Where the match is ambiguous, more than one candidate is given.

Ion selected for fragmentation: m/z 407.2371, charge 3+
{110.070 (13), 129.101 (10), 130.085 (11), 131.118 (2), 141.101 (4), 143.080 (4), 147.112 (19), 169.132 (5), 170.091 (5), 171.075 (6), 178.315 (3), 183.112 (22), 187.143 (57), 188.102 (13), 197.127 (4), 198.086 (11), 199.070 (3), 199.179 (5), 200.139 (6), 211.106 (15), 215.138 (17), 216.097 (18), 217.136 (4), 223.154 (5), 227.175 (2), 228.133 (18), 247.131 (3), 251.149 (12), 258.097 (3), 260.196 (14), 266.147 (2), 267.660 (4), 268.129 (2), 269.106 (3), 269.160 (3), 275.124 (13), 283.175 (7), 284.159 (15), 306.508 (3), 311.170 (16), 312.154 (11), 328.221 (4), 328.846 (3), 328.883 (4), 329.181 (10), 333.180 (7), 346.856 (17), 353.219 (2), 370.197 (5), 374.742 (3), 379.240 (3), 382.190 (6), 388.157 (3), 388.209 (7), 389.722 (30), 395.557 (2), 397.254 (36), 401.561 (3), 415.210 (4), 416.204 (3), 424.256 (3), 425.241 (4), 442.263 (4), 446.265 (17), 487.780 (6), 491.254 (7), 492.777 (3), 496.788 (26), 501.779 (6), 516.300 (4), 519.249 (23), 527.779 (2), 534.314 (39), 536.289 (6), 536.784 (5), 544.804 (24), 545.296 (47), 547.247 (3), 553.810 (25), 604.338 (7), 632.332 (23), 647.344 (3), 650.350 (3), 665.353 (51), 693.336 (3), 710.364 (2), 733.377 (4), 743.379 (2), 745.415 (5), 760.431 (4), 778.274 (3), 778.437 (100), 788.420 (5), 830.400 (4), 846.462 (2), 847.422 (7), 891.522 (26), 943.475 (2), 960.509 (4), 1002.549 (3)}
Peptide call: LNTILMHHIK 0.99
Mods: none; Precursor error: -1.0 ppm; Matched intensity: 76%; Backbone bonds with an ion: 9 of 9; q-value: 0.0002; Neutral mass: 1218.689 Da; Order taken from the database: none
Identified fragments:
778.44	y(6)
187.14	internal TI-CO
665.35	y(5)
545.30	y(9)-NH3++
534.31	y(4)
397.25	y(3)
389.72	y(6)++
891.52	y(7)
496.79	y(8)++
553.81	y(9)++
544.80	y(9)-H2O++
519.25	internal LMHH
147.11	y(1)
216.10	internal NT
228.13	b(2)
215.14	internal TI
446.27	y(7)++
311.17	b(3)-H2O
211.11	b(2)-NH3
260.20	y(2)
188.10	internal NT-CO
110.07	imm H
275.12	internal HH
251.15	internal HI
130.09	y(1)-NH3
198.09	internal NT-H2O
312.15	b(3)-NH3
129.10	y(1)-H2O
329.18	b(3)
388.21	internal HHI
333.18	y(5)++
487.78	y(8)-H2O++
382.19	internal LMH
200.14	a(2)
199.18	internal IL-CO
223.15	internal HI-CO
516.30	y(4)-H2O
328.22	internal TIL
425.24	b(4)-NH3
197.13	internal TI-H2O
267.66	y(4)++
960.51	b(8)
442.26	b(4)
424.26	b(4)-H2O
401.56	parent-NH3+++
269.11	internal MH
247.13	internal HH-CO
943.48	b(8)-NH3
227.18	internal IL

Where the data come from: Species listed for the study: Yarrowia lipolytica and Rhodotorula toruloides. Experimental condition: strain: IFO0880; material: cells; method: label-free data-dependent acquisition, Orbitrap Fusion Lumos. Proteins were cut into peptides with trypsin. Fragmentation = HCD.